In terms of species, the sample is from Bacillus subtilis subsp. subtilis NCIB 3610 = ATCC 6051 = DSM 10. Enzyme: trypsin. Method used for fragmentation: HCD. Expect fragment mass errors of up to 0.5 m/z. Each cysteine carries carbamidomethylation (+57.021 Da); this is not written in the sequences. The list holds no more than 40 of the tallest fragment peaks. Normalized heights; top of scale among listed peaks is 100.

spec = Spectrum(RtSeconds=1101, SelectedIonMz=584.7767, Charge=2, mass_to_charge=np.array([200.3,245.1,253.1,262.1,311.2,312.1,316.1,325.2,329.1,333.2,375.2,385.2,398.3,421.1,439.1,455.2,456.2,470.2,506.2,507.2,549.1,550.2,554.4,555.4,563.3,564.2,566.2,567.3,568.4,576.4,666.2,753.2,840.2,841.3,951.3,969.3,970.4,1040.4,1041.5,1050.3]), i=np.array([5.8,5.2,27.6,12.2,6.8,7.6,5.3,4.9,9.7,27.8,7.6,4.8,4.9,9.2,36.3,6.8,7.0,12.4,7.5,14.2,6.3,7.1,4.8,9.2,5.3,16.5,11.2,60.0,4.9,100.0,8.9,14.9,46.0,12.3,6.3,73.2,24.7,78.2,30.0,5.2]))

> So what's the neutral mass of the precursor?
The expression (m/z − 1.00728) × 2 evaluates to 1167.539 Da.

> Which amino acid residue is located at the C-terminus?
That is arginine (R).

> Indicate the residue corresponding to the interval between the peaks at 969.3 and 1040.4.
Subtraction gives 71.1, which matches the residue mass of alanine (A) (71.0).

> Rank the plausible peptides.
KAESSCMISR
P(correct): 0.99

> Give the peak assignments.
y9+ 1040.4, y8+ 969.3, y7+ 840.2, y9+ iso1 1041.5, y8+ iso1 970.4, y6+ 753.2, y7+ iso1 841.3, y2+ 262.1, b3+ 329.1, y7++ 421.1, y5+ 666.2, y3+ 375.2, b3-NH3+ 312.1, y4+ 506.2, b3-H2O+ 311.2, y8-H2O+ 951.3, y2-NH3+ 245.1, b4-H2O+ 398.3

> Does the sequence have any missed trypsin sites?
No cut occurred after K1, so the count is 1.

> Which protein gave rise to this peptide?
Uncharacterized protein YmaD (ymaD, O31790), residues 122 to 131.